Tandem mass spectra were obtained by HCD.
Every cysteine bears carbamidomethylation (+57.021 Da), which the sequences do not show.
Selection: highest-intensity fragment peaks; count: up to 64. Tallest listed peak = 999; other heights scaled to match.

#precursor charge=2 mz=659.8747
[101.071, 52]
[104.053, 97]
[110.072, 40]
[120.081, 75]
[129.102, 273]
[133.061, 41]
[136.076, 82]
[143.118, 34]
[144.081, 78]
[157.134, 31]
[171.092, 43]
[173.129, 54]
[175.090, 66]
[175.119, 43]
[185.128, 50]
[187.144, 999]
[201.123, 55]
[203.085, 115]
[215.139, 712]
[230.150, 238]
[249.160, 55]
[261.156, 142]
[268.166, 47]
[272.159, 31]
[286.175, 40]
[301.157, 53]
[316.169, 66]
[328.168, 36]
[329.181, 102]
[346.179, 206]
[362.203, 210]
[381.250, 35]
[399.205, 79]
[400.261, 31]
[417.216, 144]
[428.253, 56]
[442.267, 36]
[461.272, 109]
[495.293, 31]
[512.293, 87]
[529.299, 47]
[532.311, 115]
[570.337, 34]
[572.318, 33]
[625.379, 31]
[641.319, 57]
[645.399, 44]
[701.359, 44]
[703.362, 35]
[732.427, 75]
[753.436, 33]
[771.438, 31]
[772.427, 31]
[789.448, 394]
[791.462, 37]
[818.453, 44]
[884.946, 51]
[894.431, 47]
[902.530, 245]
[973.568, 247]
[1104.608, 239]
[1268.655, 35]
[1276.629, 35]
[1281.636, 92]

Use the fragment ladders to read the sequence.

The precursor ion at m/z 659.8747 carries charge 2+, so its neutral mass is 1317.735 Da.

Series: y; read from: C-terminus; start: water plus a proton (19.018):
y1 133.061: +114.043 = N
y2 261.156: +128.095 = K
y3 362.203: +101.047 = T
y4 461.272: +99.069 = V
y5 532.311: +71.039 = A
y6 645.399: +113.088 = L/I
y7 732.427: +87.028 = S
y8 789.448: +57.021 = G
y9 902.530: +113.082 = L/I
y10 973.568: +71.038 = A
y11 1104.608: +131.040 = M
Remainder from the last y ion to MH+: 214.13 = maybe L/I + T; order not shown

b series from the N-terminal end, starting value H+ (1.007):
b2 215.139: +214.132 = maybe L/I + T; order not shown
b3 346.179: +131.040 = M
b4 417.216: +71.037 = A

The steps fix [gap 214.132]MALGSLAVTKN, where a mass stands for residues that they leave open. Read L as L or I.

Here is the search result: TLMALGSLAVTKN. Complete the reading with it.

TL weighs 214.132, for the gap of 214.132.
The peptide's calculated mass is 1317.733 Da.

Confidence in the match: very high
Identified fragments: a2 = 187.144 | b2 = 215.139 | y8 = 789.448 | y10 = 973.568 | y9 = 902.530 | y11 = 1104.608 | internal TK = 230.150 | y3 = 362.203 | b3 = 346.179 | b4 = 417.216 | y2 = 261.156 | internal MA = 203.085 | y5 = 532.311 | y4 = 461.272 | internal ALGS = 329.181 | imm(M) = 104.053 | b5-H2O = 512.293 | b4-H2O = 399.205 | y7 = 732.427 | internal MA-CO = 175.090 | internal LMA = 316.169 | internal SL = 201.123 | internal SL-CO = 173.129 | internal AL = 185.128 | y6 = 645.399 | y1 = 133.061 | b3-H2O = 328.168 | internal AL-CO = 157.134 | internal SLA = 272.159 | y8-NH3 = 772.427 | y8-H2O = 771.438